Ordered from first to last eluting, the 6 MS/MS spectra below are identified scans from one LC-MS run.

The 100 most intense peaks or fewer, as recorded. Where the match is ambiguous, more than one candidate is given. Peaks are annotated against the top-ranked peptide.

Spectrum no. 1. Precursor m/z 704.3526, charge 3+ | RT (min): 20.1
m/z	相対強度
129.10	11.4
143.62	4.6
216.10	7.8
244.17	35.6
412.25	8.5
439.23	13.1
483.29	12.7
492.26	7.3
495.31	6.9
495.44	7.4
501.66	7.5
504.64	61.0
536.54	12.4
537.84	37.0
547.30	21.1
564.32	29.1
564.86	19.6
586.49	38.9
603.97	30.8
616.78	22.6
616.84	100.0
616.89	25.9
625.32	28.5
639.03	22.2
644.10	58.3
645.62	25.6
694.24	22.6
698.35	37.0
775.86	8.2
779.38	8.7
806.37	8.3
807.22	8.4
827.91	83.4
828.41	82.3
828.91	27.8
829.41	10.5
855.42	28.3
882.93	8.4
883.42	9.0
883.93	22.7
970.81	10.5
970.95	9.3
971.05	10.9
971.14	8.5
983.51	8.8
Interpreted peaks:
y(2) +PK	244.17
y(4) +PA	412.25
y(5) +A	483.29
y(8) +QED	855.42
y(9) +K	983.51
y(9)^2	492.26
y(14)^2	779.38
y(15)^2 +P	827.91
b(2) +QS	216.10
y(1)-H2O	129.10
y(16)-H2O^2	882.93
b(4)-H2O	439.23
b(14)-NH3^2	806.37
p-H2O^3	698.35
y(15)^2 M+1	828.41
y(15)^2 M+2	828.91
y(15)^2 M+3	829.41
y(16)-H2O^2 M+1	883.42
Suggested sequence: QSLQPSNMEIKQEDAPAPK
Estimated probability: 90%
Modified residues: none
Formula: C89H147N25O32S
Precursor mass error: -0.2 ppm
Matched intensity: 38%
Backbone bonds with an ion: 8 of 18

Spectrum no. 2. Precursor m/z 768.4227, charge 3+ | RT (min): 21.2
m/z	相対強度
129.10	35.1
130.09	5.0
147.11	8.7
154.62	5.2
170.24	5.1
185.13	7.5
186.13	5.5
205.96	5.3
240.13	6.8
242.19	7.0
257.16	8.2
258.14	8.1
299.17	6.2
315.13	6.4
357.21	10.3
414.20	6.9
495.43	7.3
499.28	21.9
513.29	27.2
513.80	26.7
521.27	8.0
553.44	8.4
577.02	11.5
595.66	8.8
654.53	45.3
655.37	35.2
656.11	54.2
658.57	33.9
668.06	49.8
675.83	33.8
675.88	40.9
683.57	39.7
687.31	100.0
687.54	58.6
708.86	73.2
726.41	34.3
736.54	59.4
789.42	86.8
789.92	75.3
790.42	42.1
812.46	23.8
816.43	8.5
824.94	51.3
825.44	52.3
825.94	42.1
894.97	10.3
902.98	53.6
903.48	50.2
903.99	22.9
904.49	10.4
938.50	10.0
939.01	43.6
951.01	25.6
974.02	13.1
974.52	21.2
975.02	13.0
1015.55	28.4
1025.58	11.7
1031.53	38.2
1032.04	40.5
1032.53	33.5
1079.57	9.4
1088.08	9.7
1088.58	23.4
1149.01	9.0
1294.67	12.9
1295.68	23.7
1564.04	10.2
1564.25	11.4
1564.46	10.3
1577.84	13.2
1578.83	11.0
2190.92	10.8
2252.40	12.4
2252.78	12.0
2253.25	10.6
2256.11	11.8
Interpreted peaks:
y(1) +K	147.11
y(8)	812.46
y(10) +GR	1025.58
y(10)^2	513.29
y(13) +GPD	1294.67
y(16) +PSV	1577.84
y(16)^2	789.42
y(17)^2 +A	824.94
y(19)^2 +GV	902.98
y(20)^2 +A	938.50
y(21)^2 +A	974.02
y(22)^2 +D	1031.53
y(23)^2 +L	1088.08
b(2) +KL	242.19
b(3) +D	357.21
b(5) +AA	499.28
b(7) +GV	655.37
b(8) +A	726.41
b(21)^2	951.01
y(1)-H2O	129.10
y(1)-NH3	130.09
y(2)-H2O	257.16
y(2)-NH3	258.14
y(17)-NH3^2	816.43
int. AAGV	299.17
int. DAAG	315.13
y(10)^2 M+1	513.80
y(16)^2 M+1	789.92
y(16)^2 M+2	790.42
y(17)^2 M+1	825.44
y(17)^2 M+2	825.94
y(19)^2 M+1	903.48
y(19)^2 M+2	903.99
y(19)^2 M+3	904.49
y(21)^2 M+1	974.52
y(21)^2 M+2	975.02
y(22)^2 M+1	1032.04
y(22)^2 M+2	1032.53
y(23)^2 M+1	1088.58
y(16) M+1	1578.83
Suggested sequence: KLDAAGVAPSVGPDGRPGAALQQK
Estimated probability: 99%
Modified residues: none
Formula: C99H167N31O32
Precursor mass error: +3.0 ppm
Matched intensity: 54%
Backbone bonds with an ion: 12 of 23

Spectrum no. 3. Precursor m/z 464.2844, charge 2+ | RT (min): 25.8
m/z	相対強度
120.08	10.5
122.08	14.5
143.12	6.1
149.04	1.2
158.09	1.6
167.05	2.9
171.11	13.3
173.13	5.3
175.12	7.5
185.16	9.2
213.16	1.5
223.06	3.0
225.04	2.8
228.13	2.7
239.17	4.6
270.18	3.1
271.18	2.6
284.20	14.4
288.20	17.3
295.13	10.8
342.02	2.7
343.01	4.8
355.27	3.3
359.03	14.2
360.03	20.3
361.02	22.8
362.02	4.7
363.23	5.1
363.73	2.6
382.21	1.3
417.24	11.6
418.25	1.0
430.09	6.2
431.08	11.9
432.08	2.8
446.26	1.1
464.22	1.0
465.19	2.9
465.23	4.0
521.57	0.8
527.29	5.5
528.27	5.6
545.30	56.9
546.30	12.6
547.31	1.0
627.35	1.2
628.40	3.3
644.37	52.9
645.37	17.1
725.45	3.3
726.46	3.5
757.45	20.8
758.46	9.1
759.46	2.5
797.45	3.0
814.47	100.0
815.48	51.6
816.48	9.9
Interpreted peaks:
y(1) +R	175.12
y(2) +L	288.20
y(3) +E	417.24
y(4) +Q	545.30
y(5) +V	644.37
y(6) +L	757.45
y(7) +G	814.47
b(2) +IG	171.11
b(3) +L	284.20
y(1)-NH3	158.09
y(2)-NH3	271.18
y(4)-H2O	527.29
y(4)-NH3	528.27
y(5)-NH3	627.35
y(7)-NH3	797.45
a(2)	143.12
int. LV-CO	185.16
int. LV	213.16
int. VQ	228.13
int. GLV	270.18
y(3) M+1	418.25
y(4) M+1	546.30
y(4) M+2	547.31
y(5) M+1	645.37
y(6) M+1	758.46
y(6) M+2	759.46
y(7) M+1	815.48
y(7) M+2	816.48
Suggested sequence: IGLVQELR
Estimated probability: 99%
Modified residues: none
Formula: C41H74N12O12
Precursor mass error: -0.7 ppm
Matched intensity: 71%
Backbone bonds with an ion: 7 of 7

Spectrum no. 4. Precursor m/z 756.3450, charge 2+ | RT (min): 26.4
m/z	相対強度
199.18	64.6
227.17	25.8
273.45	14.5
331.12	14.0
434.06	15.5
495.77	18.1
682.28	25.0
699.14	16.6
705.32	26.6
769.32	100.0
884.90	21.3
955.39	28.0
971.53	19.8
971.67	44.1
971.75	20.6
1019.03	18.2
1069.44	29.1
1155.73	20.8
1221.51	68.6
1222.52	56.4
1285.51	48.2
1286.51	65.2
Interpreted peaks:
y(5)	682.28
y(6) +S	769.32
y(7) +W	955.39
y(8) +N	1069.44
y(10) +SE	1285.51
b(2) +LI	227.17
y(6)-CH4SO	705.32
y(10)-CH4SO	1221.51
a(2)	199.18
int. SEN	331.12
y(10)-CH4SO M+1	1222.52
y(10) M+1	1286.51
Suggested sequence: LISENWSDSM(+15.99)WK
Estimated probability: 90%
Modified residues: oxidation on M10
Formula: C67H98N16O22S
Precursor mass error: -0.5 ppm
Matched intensity: 72%
Backbone bonds with an ion: 5 of 11

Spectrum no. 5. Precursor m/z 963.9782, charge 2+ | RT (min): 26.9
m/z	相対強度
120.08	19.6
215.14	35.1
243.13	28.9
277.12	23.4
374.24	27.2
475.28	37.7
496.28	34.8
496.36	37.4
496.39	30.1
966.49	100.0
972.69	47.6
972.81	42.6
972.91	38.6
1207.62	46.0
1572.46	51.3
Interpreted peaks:
y(3) +VQK	374.24
y(4) +T	475.28
y(8)	966.49
y(10) +LQ	1207.62
b(2) +EI	243.13
a(2)	215.14
int. FE	277.12
F immonium	120.08
Suggested sequence: EIFENSLQEQSFTVQK
Estimated probability: 90%
Modified residues: none
Formula: C85H131N21O30
Precursor mass error: +2.5 ppm
Matched intensity: 53%
Backbone bonds with an ion: 5 of 15

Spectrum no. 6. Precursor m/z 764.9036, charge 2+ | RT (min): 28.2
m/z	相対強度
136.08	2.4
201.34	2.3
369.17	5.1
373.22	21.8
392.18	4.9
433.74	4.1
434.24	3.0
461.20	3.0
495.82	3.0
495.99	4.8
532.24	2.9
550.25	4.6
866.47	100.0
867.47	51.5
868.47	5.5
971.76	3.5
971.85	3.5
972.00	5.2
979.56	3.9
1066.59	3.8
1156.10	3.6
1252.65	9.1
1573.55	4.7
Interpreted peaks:
y(3) +PTR	373.22
y(8)	866.47
y(8)^2	433.74
y(10) +SI	1066.59
y(12) +DA	1252.65
b(3) +LYD	392.18
b(5) +AS	550.25
b(5)-H2O	532.24
Y immonium	136.08
y(8)^2 M+1	434.24
y(8) M+1	867.47
y(8) M+2	868.47
Suggested sequence: LYDASIPPALDPTR
Estimated probability: 90%
Modified residues: none
Formula: C69H109N17O22
Precursor mass error: -0.4 ppm
Matched intensity: 83%
Backbone bonds with an ion: 6 of 13

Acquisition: Sample species: Spironucleus salmonicida. The study looks at the endocytic system of Giardia lamblia and related metamonads, including clathrin heavy chain (CHC) and light chain across lineages. For Spironucleus salmonicida, HA-tagged CHC interactors were identified by native (non-cross-linked) co-immunoprecipitation, with co-IPs from non-transgenic wild-type parasites as controls. The digest was prepared with trypsin. Measurements were performed with Orbitrap Fusion Lumos as the instrument.